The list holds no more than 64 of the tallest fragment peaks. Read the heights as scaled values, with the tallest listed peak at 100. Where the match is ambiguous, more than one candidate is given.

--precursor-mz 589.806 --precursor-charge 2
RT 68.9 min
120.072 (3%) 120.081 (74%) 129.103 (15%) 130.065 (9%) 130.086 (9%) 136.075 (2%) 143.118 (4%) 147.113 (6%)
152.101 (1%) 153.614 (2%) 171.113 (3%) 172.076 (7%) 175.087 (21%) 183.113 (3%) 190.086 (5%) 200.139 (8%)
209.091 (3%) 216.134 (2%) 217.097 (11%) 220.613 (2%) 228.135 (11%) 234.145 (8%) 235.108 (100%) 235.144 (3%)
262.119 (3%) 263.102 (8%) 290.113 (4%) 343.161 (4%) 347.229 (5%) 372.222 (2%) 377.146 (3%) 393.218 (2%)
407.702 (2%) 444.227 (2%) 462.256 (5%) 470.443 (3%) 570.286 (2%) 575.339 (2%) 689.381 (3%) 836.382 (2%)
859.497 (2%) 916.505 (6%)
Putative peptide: DFGGLNLDLSK (prob. 99%)
Chemical formula: C52H83N13O18; Monoisotopic mass: 1177.5979 Da; Bonds covered: 8 of 10; Neutral mass: 1177.597 Da
Assignments: y1 +K (147.11) | y2 +S (234.15) | y3 +L (347.23) | y4 +D (462.26) | y5 +L (575.34) | y6 +N (689.38) | y9 +GGL (916.51) | b2 +DF (263.10) | b4 +GG (377.15) | y1-H2O (129.10) | y1-NH3 (130.09) | y2-H2O (216.13) | a2 (235.11) | internal GL-CO (143.12) | internal GL (171.11) | internal LN-CO (200.14) | internal LN (228.14) | internal FGG (262.12) | internal NLD (343.16) | imm F (120.08)

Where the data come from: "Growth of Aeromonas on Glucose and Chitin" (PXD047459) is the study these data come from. Organisms in this study: Aeromonas bestiarum and Aeromonas rivuli. Cell pellets were lysed with beads and sonication; proteins from cells or supernatant were TCA precipitated, reduced, alkylated and trypsin digested, then HLB desalted. NanoLC C18 with a 240 min gradient on a Q Exactive Plus, DDA top10 HCD, duplicate injections. Sample details: strain: DSM 13956; material: culture supernatant (secretome); medium: M9 minimal medium with amorphous chitin 0.5 g/L. Digest: trypsin. Peptides were fragmented with HCD.